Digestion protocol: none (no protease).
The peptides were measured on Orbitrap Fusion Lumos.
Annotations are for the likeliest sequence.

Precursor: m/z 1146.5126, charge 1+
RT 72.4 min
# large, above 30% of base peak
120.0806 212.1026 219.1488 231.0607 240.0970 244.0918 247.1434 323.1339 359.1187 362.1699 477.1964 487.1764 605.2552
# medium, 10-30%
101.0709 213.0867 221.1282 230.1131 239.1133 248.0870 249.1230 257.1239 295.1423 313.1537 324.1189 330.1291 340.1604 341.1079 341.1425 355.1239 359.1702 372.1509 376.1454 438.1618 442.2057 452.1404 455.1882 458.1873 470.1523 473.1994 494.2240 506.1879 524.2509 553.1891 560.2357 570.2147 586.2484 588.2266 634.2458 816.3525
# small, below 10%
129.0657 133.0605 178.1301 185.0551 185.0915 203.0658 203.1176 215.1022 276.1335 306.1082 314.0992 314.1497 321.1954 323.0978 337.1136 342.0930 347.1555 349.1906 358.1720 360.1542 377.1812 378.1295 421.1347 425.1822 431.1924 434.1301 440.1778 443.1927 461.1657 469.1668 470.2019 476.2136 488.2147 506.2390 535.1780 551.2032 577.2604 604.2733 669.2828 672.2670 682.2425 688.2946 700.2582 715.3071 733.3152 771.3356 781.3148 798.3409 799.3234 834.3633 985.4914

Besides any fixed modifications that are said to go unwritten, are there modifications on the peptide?
None to report.

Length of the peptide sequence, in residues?
9 residues long.

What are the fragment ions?
101.0709 [imm. Q] | 120.0806 [imm. F] | 219.1488 [a2] | 247.1434 [b2] | 295.1423 [y2-H2O] | 313.1537 [y2] | 330.1291 [int VDD] | 340.1604 [int QQT-H2O] | 358.1720 [int QQT] | 359.1187 [int DDQ] | 359.1702 [int QTF-H2O] | 362.1699 [b3] | 372.1509 [int DQQ] | 377.1812 [int QTF] | 458.1873 [int VDDQ] | 473.1994 [int DQQT] | 477.1964 [b4] | 487.1764 [int DDQQ] | 524.2509 [y4-H2O] | 577.2604 [a5] | 588.2266 [b5-NH3] | 605.2552 [b5] | 715.3071 [b6-H2O] | 733.3152 [b6] | 816.3525 [b7-H2O] | 834.3633 [b7]

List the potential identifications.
{"FVDDQQTFF": 0.99}

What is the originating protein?
DNA damage-binding protein 1 (DDB1, Q16531), residues 451 to 459.

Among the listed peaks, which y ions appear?
y2.